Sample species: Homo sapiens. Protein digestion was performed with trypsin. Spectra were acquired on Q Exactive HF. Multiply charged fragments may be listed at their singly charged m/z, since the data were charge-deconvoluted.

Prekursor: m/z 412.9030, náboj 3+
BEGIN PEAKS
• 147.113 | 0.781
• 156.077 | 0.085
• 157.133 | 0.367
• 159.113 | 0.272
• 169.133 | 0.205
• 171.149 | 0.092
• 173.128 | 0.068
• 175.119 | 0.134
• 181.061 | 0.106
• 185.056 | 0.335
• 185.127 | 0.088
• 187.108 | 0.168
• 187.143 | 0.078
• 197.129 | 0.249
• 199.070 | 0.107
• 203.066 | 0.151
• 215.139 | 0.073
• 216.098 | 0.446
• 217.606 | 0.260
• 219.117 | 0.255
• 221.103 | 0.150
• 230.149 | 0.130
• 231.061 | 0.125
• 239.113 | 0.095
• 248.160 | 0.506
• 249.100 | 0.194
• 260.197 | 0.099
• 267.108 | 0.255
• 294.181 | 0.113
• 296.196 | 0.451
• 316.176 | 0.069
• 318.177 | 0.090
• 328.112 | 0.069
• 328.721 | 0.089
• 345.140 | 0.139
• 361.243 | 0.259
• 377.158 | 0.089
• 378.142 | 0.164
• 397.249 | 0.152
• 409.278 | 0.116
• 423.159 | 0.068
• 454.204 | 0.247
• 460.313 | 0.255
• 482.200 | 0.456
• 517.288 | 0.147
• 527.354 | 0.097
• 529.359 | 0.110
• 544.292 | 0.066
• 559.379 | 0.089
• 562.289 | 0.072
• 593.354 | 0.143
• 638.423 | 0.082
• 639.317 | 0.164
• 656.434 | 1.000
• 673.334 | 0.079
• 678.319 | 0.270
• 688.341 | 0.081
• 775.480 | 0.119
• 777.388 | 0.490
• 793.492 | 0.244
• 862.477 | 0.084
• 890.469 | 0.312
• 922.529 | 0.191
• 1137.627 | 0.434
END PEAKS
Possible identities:
1. VSQEHPVVLTK, probability 0.99
PTMs: none
Matched intensity: 65%
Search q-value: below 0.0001
Protein match: Carbamoyl-phosphate synthase [ammonia], mitochondrial (CPS1, P31327)
Taxon: Homo sapiens
Neutral mass: 1235.687 Da
Interpreted peaks:
- y1, 147.113
- a2, 159.113
- internal PV-CO, 169.133
- b2, 187.108
- internal LT-CO, 187.143
- internal PV, 197.129
- internal LT, 215.139
- internal SQ, 216.098
- y2-H2O, 230.149
- internal EH-CO, 239.113
- y2, 248.160
- internal EH-H2O, 249.100
- internal EH, 267.108
- internal PVV, 296.196
- y6 2+, 328.721
- internal SQE, 345.140
- y3, 361.243
- y7 2+, 397.249
- internal PVVL, 409.278
- y4, 460.313
- internal SQEH, 482.200
- y9-NH3 2+, 517.288
- y5, 559.379
- y6-H2O, 638.423
- y6, 656.434
- b6, 678.319
- y7-H2O, 775.480
- b7, 777.388
- y7, 793.492
- y8, 922.529
- y10, 1137.627